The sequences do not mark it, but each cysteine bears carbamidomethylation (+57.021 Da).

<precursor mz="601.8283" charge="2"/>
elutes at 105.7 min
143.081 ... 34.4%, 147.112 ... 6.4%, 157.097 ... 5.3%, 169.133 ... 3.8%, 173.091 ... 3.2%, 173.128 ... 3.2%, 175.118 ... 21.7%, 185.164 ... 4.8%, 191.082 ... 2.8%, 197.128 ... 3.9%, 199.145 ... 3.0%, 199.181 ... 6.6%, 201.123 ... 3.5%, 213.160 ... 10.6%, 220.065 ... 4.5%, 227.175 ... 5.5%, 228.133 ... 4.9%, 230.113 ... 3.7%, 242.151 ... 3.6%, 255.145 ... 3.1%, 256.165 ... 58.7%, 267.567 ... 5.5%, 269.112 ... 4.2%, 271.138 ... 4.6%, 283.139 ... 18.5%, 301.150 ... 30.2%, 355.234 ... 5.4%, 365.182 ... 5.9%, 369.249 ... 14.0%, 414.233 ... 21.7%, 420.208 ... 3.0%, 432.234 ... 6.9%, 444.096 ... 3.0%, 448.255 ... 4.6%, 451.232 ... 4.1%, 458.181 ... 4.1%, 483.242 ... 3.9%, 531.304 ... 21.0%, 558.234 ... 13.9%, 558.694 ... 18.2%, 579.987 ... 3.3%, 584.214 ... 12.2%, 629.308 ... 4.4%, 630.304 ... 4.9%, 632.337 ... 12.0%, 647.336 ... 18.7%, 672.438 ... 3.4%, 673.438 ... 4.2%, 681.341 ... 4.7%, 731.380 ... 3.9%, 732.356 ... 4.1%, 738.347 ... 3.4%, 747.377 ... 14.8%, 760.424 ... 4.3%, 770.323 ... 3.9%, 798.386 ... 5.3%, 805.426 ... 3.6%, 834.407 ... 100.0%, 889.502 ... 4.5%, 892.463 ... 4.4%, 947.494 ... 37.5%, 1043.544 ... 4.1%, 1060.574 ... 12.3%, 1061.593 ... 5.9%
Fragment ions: 175.118 [y1], 432.234 [y3], 531.304 [y4], 747.377 [y6], 834.407 [y7], 947.494 [y8], 1060.574 [y9], 143.081 [b1], 256.165 [b2], 369.249 [b3], 629.308 [y5-NH3], 365.182 [y6-H2O++], 1043.544 [y9-NH3], 173.128 [int IS-CO], 199.181 [int LI-CO], 201.123 [int IS], 227.175 [int LI]
First choice: (+43.01)-VLISTDVWAR
Estimated confidence: 0.99
Molecular formula: C54H87N15O16 | Error: -2.9 ppm | Explained intensity: 53% | Protein match: Eukaryotic initiation factor 4A-III (EIF4A3, P38919) | Position in protein: 330-339

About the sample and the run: Sample source (organism): Homo sapiens. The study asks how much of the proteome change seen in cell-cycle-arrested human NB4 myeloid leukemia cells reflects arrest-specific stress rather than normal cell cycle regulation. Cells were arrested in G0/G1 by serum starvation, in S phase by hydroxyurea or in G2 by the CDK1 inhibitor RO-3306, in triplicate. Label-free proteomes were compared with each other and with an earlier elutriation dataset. Conditions of this sample: strain: NB4; material: cells; medium: RPMI-1640; method: label-free nanoLC-MS/MS, Q Exactive, Top10 HCD. Proteins were proteolysed with trypsin. MS2 fragmentation method: HCD.